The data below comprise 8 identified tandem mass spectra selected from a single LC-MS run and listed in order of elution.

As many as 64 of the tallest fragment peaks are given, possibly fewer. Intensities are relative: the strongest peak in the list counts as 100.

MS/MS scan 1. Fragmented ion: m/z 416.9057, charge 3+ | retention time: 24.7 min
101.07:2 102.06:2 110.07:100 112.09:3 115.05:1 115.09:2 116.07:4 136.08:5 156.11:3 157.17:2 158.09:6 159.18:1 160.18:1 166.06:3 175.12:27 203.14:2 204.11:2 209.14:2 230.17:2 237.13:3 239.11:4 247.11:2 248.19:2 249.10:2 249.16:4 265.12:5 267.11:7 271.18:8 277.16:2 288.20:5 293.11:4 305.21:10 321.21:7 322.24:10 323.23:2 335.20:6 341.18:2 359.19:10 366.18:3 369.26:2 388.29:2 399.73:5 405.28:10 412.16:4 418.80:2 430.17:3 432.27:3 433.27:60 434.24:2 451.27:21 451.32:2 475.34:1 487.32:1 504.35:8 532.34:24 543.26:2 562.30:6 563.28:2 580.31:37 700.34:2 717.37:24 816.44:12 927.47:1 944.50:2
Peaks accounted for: 175.12 y1 | 288.20 y2 | 451.27 y3 | 580.31 y4 | 717.37 y5 | 359.19 y5(2+) | 816.44 y6 | 433.27 b1 | 532.34 b2 | 335.20 b3(2+) | 399.73 b4(2+) | 158.09 y1-NH3 | 271.18 y2-NH3 | 434.24 y3-NH3 | 562.30 y4-H2O | 563.28 y4-NH3 | 700.34 y5-NH3 | 405.28 a1 | 504.35 a2 | 209.14 int. VH-CO | 237.13 int. VH | 239.11 int. HE-CO | 249.10 int. HE-H2O | 249.16 int. YL-CO | 265.12 int. EY-CO | 267.11 int. HE | 277.16 int. YL | 293.11 int. EY | 366.18 int. VHE | 412.16 int. HEY-H2O | 430.17 int. HEY | 543.26 int. HEYL | 101.07 immonium Q | 102.06 immonium E | 110.07 immonium H | 112.09 immonium R-NH3 | 136.08 immonium Y | 305.21 cleaved tag
Proposed peptide: [TMTpro]-QVHEYLR - 99%

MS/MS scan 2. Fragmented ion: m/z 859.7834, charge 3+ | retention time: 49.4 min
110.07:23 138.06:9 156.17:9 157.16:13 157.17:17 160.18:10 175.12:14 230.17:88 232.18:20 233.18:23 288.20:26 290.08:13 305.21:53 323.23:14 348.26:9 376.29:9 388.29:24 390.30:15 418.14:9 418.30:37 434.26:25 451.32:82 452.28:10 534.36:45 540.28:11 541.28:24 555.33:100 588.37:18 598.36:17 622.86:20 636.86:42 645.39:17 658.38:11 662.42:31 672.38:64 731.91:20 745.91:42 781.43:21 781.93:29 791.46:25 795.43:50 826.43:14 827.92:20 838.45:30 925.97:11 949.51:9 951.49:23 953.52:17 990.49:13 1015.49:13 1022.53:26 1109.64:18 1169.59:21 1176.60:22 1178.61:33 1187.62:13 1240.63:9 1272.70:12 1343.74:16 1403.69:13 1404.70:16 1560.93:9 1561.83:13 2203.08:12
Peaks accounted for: 451.32 y1 | 598.36 y2 | 1015.49 y5 | 434.26 b1 | 1109.64 b4 | 555.33 b4(2+) | 1272.70 b5 | 636.86 b5(2+) | 1343.74 b6 | 672.38 b6(2+) | 745.91 b7(2+) | 781.43 b8(2+) | 925.97 b10(2+) | 534.36 y2-CH4SO | 662.42 y3-CH4SO | 791.46 y4-CH4SO | 951.49 y5-CH4SO | 1022.53 y6-CH4SO | 1169.59 y7-CH4SO | 1240.63 y8-CH4SO | 1403.69 y9-CH4SO | 418.14 int. C[Carbamidomethyl]EQ | 305.21 cleaved tag | 781.93 b8(2+) 13C
Proposed peptide: [TMTpro]-EK[TMTpro]QDYAFAC[Carbamidomethyl]EQM[Oxidation]K[TMTpro] as its M+1 isotope - 99%

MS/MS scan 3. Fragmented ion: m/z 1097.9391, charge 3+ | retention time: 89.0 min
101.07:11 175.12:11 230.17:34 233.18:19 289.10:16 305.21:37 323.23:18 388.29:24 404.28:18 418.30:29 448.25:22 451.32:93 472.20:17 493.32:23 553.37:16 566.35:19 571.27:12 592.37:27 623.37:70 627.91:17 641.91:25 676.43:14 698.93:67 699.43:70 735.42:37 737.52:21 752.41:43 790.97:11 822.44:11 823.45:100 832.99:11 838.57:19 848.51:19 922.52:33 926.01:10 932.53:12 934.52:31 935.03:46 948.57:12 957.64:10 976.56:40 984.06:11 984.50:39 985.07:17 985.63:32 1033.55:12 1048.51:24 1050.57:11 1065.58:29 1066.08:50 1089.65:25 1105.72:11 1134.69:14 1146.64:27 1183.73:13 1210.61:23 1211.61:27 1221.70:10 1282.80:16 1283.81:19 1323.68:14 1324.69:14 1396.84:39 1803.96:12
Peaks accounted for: 451.32 y1 | 566.35 y2 | 623.37 y3 | 752.41 y4 | 823.45 y5 | 922.52 y6 | 1050.57 y7 | 1210.61 y8 | 1323.68 y9 | 737.52 b1 | 838.57 b2 | 985.63 b3 | 493.32 b3(2+) | 1183.73 b5 | 592.37 b5(2+) | 1282.80 b6 | 641.91 b6(2+) | 1396.84 b7 | 698.93 b7(2+) | 790.97 b9(2+) | 934.52 b12(2+) | 984.06 b13(2+) | 1033.55 y7-NH3 | 926.01 b12-NH3(2+) | 957.64 a3 | 289.10 int. C[Carbamidomethyl]Q | 472.20 int. PSTGE | 571.27 int. PSTGEV | 101.07 immonium Q | 305.21 cleaved tag | 699.43 b7(2+) 13C | 935.03 b12(2+) 13C | 1211.61 y8 13C | 1283.81 b6 13C | 1324.69 y9 13C
Proposed peptide: [TMTpro]-K[TMTpro]TFPTVNPSTGEVIC[Carbamidomethyl]QVAEGDK[TMTpro] as its M+2 isotope - 99%

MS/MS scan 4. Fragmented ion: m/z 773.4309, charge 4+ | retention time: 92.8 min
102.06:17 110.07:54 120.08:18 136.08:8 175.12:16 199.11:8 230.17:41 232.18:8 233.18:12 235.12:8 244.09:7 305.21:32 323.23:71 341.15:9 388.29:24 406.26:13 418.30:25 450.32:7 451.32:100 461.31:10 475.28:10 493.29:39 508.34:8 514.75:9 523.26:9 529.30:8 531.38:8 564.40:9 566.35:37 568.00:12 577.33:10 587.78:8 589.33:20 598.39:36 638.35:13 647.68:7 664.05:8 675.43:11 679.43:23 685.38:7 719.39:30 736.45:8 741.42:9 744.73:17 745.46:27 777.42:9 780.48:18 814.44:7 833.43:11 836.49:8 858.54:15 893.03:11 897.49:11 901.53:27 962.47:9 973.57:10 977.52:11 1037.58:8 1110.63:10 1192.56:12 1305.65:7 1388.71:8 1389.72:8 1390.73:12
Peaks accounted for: 451.32 y1 | 598.39 y2 | 745.46 y3 | 858.54 y4 | 973.57 y5 | 1110.63 y6 | 836.49 y8(2+) | 893.03 y9(2+) | 406.26 b1 | 493.29 b2 | 719.39 b4 | 833.43 b5 | 962.47 b6 | 1192.56 b8 | 1305.65 b9 | 744.73 b14(3+) | 475.28 b2-H2O | 244.09 int. EN | 341.15 int. PEN | 523.26 int. DLFF | 675.43 int. IK[TMTpro]E | 814.44 int. K[TMTpro]EHD | 102.06 immonium E | 110.07 immonium H | 120.08 immonium F | 305.21 cleaved tag
Proposed peptide: [TMTpro]-TSPENETELIK[TMTpro]EHDLFFK[TMTpro] as its M+1 isotope - 99%

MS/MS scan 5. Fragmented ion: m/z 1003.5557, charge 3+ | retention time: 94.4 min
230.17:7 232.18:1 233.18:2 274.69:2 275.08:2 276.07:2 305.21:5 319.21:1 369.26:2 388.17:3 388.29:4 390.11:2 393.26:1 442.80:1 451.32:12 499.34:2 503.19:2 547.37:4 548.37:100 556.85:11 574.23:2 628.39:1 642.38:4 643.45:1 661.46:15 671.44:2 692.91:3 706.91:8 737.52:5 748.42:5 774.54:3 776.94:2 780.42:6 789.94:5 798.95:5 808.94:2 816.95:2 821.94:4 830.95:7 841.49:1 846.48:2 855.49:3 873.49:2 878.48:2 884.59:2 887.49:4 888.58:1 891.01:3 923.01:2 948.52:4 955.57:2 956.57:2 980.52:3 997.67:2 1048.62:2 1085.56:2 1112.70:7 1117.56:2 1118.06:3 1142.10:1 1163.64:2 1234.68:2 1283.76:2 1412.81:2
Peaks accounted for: 451.32 y1 | 548.37 y2 | 274.69 y2(2+) | 661.46 y3 | 774.54 y4 | 888.58 y5 | 1048.62 y6 | 1163.64 y7 | 1234.68 y8 | 737.52 b1 | 369.26 b1(2+) | 884.59 b2 | 442.80 b2(2+) | 997.67 b3 | 499.34 b3(2+) | 1112.70 b4 | 556.85 b4(2+) | 1283.76 b6 | 642.38 b6(2+) | 1412.81 b7 | 706.91 b7(2+) | 780.42 b8(2+) | 830.95 b9(2+) | 887.49 b10(2+) | 923.01 b11(2+) | 980.52 b12(2+) | 1117.56 b14(2+) | 643.45 y3-H2O | 821.94 b9-H2O(2+) | 878.48 b10-H2O(2+) | 275.08 int. C[Carbamidomethyl]N | 276.07 int. DC[Carbamidomethyl] | 388.17 int. C[Carbamidomethyl]NL | 390.11 int. DC[Carbamidomethyl]N | 503.19 int. DC[Carbamidomethyl]NL | 305.21 cleaved tag | 1118.06 b14(2+) 13C
Proposed peptide: [TMTpro]-K[TMTpro]FLDGNEM[Oxidation]TLADC[Carbamidomethyl]NLLPK[TMTpro] as its M+1 isotope - 99%

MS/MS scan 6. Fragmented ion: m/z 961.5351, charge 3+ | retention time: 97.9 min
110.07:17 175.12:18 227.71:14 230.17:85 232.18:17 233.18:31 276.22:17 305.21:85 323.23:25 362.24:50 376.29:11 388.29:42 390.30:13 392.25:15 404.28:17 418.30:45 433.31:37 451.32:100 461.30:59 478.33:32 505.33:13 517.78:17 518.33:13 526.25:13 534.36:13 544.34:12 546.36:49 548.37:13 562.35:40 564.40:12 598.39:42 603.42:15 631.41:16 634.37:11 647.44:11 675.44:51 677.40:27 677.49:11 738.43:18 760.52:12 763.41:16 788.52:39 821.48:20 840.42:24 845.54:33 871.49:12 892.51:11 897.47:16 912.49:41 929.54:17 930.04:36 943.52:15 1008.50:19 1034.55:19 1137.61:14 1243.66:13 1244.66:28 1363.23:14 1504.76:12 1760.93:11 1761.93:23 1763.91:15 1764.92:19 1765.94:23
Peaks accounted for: 451.32 y1 | 738.43 y4 | 392.25 b1 | 505.33 b2 | 634.37 b3 | 763.41 b4 | 1008.50 b6 | 433.31 y1-H2O | 305.21 cleaved tag
Proposed peptide: [TMTpro]-SLEEMNINTDIFK[TMTpro]SEAK[TMTpro] as its M+1 isotope - 85%

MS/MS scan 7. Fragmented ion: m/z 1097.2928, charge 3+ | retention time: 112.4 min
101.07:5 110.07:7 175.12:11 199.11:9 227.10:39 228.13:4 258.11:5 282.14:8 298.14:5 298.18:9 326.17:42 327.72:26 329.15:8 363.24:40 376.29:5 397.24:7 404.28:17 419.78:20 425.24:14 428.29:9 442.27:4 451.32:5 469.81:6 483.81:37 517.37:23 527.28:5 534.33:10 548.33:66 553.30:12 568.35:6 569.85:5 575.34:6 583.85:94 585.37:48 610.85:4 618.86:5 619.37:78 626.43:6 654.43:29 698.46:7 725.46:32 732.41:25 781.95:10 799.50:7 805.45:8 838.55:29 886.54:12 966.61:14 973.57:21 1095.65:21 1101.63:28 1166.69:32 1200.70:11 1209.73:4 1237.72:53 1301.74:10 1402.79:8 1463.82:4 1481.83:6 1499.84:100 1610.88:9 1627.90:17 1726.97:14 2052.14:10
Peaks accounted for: 175.12 y1 | 585.37 y5 | 698.46 y6 | 799.50 y7 | 886.54 y8 | 973.57 y9 | 1101.63 y10 | 1200.70 y11 | 1301.74 y12 | 1402.79 y13 | 1499.84 y14 | 1627.90 y15 | 1726.97 y16 | 2052.14 y19 | 404.28 b1 | 517.37 b2 | 654.43 b3 | 327.72 b3(2+) | 725.46 b4 | 363.24 b4(2+) | 838.55 b5 | 419.78 b5(2+) | 966.61 b6 | 483.81 b6(2+) | 1095.65 b7 | 548.33 b7(2+) | 1166.69 b8 | 583.85 b8(2+) | 1237.72 b9 | 619.37 b9(2+) | 1463.82 b11 | 732.41 b11(2+) | 781.95 b12(2+) | 568.35 y5-NH3 | 1481.83 y14-H2O | 1610.88 y15-NH3 | 805.45 y15-H2O(2+) | 575.34 b8-NH3(2+) | 610.85 b9-NH3(2+) | 376.29 a1 | 626.43 a3 | 1209.73 a9 | 199.11 int. PT | 227.10 int. PE | 228.13 int. VQ | 258.11 int. QE | 298.14 int. APE | 298.18 int. IPS | 326.17 int. PEV | 329.15 int. QEA | 425.24 int. PEVV | 527.28 int. PTTVQ | 553.30 int. PEVVQ | 101.07 immonium Q | 110.07 immonium H
Proposed peptide: [TMTpro]-VLHALQEAAPEVVQPTTVQSSTIPSLLR as its M+1 isotope - 99%

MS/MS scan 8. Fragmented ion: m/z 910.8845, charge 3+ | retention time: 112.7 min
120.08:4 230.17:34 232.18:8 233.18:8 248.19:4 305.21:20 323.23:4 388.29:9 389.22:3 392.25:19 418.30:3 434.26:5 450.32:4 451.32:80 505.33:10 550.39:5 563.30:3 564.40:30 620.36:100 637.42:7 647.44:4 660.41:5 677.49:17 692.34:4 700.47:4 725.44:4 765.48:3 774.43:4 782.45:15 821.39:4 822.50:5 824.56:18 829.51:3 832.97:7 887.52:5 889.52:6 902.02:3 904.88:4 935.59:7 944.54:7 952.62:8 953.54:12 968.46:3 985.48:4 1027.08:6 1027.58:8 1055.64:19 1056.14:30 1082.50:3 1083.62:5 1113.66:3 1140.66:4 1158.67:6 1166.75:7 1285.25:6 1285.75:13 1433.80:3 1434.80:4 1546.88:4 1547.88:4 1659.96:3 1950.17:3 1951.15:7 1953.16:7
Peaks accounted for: 451.32 y1 | 564.40 y2 | 677.49 y3 | 824.56 y4 | 952.62 y5 | 1166.75 y7 | 1055.64 y13(2+) | 392.25 b1 | 505.33 b2 | 620.36 b3 | 774.43 b5 | 887.52 b6 | 660.41 b7(2+) | 782.45 b9(2+) | 832.97 b10(2+) | 889.52 b11(2+) | 953.54 b12(2+) | 1027.08 b13(2+) | 1083.62 b14(2+) | 935.59 y5-NH3 | 944.54 b12-H2O(2+) | 904.88 p-NH3(3+) | 389.22 int. LQF | 700.47 int. PGLK[TMTpro] | 829.51 int. PGLK[TMTpro]E | 120.08 immonium F | 305.21 cleaved tag | 1027.58 b13(2+) 13C | 1056.14 y13(2+) 13C
Proposed peptide: [TMTpro]-SIDPGLK[TMTpro]EDTLQFLIK[TMTpro] as its M+1 isotope - 99%

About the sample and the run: Experimental condition: organism: Homo sapiens; influenza A virus; strain: A549; material: cells; fraction: F13. Digestion was done with trypsin. The data were collected using HCD fragmentation.